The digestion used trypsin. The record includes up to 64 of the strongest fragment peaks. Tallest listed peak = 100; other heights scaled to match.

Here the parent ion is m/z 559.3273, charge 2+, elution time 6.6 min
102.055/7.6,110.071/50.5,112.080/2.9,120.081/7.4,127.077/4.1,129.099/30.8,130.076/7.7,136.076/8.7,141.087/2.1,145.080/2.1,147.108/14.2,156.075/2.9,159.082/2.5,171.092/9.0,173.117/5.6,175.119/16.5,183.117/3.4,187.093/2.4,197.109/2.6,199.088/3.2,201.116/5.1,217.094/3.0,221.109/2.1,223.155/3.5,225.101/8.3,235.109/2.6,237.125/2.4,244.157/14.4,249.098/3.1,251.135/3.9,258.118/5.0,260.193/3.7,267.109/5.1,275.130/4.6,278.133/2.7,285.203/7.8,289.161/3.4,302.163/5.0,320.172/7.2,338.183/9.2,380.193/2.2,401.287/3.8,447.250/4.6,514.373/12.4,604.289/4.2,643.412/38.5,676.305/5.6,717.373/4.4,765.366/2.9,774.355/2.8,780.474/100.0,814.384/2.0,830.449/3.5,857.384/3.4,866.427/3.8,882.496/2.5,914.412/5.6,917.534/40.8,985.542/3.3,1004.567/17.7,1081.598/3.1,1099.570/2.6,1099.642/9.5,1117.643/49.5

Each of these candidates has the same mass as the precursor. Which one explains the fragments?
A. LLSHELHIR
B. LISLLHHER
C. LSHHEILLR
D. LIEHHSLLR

Chosen: C (LSHHEILLR).

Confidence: 0.99
Peak annotations:
- y_6, 780.474
- H immonium, 110.071
- parent, 1117.643
- y_7, 917.534
- y_5, 643.412
- y_8, 1004.567
- y_1, 175.119
- y_4, 514.373
- b_3, 338.183
- SH internal, 225.101
- E immonium, 102.055
- b_3-18, 320.172
- HE internal, 267.109
- b_6, 717.373
- b_5, 604.289
- y_3, 401.287
- b_7, 830.449
- HE-18 internal, 249.098
- HEI internal, 380.193